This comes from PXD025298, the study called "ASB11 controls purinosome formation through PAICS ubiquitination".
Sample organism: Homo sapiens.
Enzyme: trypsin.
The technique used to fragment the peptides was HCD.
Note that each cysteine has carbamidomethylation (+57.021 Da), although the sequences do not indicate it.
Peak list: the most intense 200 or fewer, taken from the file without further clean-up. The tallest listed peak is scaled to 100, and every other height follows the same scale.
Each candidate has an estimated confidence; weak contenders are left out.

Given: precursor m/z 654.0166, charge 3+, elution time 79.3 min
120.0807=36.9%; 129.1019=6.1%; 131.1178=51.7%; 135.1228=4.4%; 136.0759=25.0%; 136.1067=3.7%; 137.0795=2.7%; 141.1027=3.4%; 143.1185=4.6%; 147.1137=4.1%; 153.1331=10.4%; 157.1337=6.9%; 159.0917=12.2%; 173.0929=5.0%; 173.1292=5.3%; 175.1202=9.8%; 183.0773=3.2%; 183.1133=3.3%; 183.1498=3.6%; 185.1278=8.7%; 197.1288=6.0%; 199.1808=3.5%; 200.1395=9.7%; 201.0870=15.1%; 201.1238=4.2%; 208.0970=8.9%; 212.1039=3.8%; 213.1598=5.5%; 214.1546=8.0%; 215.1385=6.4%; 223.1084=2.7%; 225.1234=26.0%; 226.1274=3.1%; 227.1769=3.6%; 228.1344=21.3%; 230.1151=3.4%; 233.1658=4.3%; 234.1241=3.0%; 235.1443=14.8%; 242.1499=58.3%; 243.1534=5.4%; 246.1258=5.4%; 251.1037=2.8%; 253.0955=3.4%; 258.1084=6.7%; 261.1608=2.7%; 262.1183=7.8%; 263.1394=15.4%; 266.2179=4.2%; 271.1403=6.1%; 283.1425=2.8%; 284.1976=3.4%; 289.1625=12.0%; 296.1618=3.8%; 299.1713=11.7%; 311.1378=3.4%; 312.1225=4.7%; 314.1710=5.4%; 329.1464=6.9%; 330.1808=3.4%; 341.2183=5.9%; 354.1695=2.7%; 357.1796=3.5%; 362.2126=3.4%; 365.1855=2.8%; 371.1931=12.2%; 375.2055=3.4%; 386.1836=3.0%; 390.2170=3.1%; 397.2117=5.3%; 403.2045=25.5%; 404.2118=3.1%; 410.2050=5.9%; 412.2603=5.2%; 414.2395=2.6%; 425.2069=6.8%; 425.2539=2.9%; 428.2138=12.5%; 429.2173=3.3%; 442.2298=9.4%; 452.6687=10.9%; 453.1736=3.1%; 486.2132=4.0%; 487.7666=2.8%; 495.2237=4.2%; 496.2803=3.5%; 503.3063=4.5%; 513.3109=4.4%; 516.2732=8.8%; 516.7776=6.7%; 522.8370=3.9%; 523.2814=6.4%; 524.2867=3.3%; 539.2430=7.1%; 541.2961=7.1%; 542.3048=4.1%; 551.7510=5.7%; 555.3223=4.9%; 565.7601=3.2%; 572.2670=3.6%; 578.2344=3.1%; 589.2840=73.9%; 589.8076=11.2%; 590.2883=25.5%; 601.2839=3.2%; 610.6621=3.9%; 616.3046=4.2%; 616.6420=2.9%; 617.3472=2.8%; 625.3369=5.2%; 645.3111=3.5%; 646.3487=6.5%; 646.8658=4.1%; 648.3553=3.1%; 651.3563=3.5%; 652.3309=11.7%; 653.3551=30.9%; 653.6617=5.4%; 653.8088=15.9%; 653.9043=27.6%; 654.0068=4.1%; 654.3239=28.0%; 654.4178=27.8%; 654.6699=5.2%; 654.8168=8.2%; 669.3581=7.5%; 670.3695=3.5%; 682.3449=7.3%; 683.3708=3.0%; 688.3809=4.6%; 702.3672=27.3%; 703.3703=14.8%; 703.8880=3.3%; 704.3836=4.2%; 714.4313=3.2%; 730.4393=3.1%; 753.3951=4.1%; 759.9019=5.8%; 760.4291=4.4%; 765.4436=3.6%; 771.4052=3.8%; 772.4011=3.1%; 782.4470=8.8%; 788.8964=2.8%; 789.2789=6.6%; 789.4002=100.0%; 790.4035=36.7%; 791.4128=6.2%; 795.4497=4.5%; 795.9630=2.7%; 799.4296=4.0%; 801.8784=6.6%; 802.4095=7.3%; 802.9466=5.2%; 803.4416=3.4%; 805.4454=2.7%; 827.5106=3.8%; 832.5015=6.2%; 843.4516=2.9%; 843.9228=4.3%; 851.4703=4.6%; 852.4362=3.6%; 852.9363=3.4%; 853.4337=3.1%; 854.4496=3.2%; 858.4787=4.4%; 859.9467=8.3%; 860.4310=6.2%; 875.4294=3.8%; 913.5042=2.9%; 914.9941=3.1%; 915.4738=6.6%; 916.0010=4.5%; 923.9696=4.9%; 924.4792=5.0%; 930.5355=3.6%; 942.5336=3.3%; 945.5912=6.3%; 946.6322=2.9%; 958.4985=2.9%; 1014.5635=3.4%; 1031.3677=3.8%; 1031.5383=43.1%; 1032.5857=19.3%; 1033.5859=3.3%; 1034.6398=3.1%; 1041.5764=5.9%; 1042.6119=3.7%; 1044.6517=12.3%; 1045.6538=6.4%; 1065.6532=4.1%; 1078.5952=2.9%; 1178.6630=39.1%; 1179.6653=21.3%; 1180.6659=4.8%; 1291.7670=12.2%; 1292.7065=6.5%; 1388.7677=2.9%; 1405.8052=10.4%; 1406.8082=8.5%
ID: LQEALNLFK[+114.0429]SIWNNR
Match confidence: 99%
Calculated mass: 1959.0326 Da; Mass error: -2.4 ppm; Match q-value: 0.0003; Source protein: Guanine nucleotide-binding protein G(s) subunit alpha isoforms short (GNAS, P63092); Location: 266-280; Precursor neutral mass: 1959.028 Da; Order taken from the database: L1-Q2, L5-N6
Identified fragments: y1 at 175.1202, y2 at 289.1625, y3 at 403.2045, y4 at 589.2840, y5 at 702.3672, y6 at 789.4002, y7 at 1031.5383, y7^2 at 516.2732, y8^2 at 589.8076, y9^2 at 646.3487, y13^2 at 859.9467, b2 at 242.1499, b3 at 371.1931, b4 at 442.2298, b6 at 669.3581, b7 at 782.4470, y14-17^2 at 915.4738, b2-17 at 225.1234, b3-17 at 354.1695, b4-17 at 425.2069, b6-17 at 652.3309, a2 at 214.1546, a4 at 414.2395, internal AL-28 at 157.1337, internal EA-28 at 173.0929, internal SI-28 at 173.1292, internal EA-18 at 183.0773, internal SI-18 at 183.1133, internal AL at 185.1278, internal LN-28 at 200.1395, internal EA at 201.0870, internal SI at 201.1238, internal LN at 228.1344, internal QE-28 at 230.1151, internal LF-28 at 233.1658, internal QE at 258.1084, internal LF at 261.1608, internal EAL-18 at 296.1618, internal ALN at 299.1713, internal QEA-18 at 311.1378, internal EAL at 314.1710, internal QEA at 329.1464, internal K[+114.0429]S at 330.1808, internal LNL at 341.2183, internal FK[+114.0429]-28 at 362.2126, internal NLF at 375.2055, internal FK[+114.0429] at 390.2170, internal ALNL at 412.2603, internal EALN at 428.2138, internal NLFK[+114.0429] at 617.3472, imm. F at 120.0807, imm. W at 159.0917, b2-17 M+1 at 226.1274, b2 M+1 at 243.1534, y3 M+1 at 404.2118, internal EALN M+1 at 429.2173, y7^2 M+1 at 516.7776, y4 M+1 at 590.2883, b6 M+1 at 670.3695, y5 M+1 at 703.3703, y5 M+2 at 704.3836, y6 M+1 at 790.4035, y6 M+2 at 791.4128